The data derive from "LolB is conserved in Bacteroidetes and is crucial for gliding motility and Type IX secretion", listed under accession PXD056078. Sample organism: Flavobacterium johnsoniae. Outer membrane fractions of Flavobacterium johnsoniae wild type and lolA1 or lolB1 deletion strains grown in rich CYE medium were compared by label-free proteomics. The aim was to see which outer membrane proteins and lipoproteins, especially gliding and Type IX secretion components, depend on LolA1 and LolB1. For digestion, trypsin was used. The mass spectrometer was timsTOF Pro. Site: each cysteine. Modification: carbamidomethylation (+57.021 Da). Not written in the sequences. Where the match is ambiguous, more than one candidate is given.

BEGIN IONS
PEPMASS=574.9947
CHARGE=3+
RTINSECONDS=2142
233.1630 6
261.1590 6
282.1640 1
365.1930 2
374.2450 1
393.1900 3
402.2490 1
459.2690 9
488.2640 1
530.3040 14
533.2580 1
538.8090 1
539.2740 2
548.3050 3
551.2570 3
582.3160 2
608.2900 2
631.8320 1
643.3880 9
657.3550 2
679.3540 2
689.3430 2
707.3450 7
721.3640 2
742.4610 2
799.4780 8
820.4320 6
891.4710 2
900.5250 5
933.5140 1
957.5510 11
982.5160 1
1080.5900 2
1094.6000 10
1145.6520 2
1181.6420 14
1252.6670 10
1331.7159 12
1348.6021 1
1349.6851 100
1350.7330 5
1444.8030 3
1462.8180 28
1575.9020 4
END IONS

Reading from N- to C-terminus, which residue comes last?
Arginine, symbol R.

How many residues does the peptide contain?
It has 18 residues.

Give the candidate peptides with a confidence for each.
FLIPASHGTGVIAGGAVR
Confidence in the match: 99%
Runners-up: none close

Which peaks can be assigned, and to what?
m/z 402.25: y4+
m/z 459.27: y5+
m/z 530.30: y6+
m/z 643.39: y7+
m/z 742.46: y8+
m/z 799.48: y9+
m/z 900.53: y10+
m/z 957.55: y11+
m/z 1094.60: y12+
m/z 1181.64: y13+
m/z 1252.67: y14+
m/z 1462.82: y16+
m/z 1575.90: y17+
m/z 261.16: b2+
m/z 374.25: b3+
m/z 1080.59: b11+
m/z 538.81: y12-H2O++
m/z 582.32: y13-H2O++
m/z 1331.72: y15-H2O+
m/z 1444.80: y16-H2O+
m/z 233.16: a2+
m/z 393.19: int. PASH
m/z 551.26: int. PASHGT

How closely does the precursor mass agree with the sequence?
The error is +2.7 ppm relative to the theoretical m/z of 574.9932.

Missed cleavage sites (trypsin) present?
No.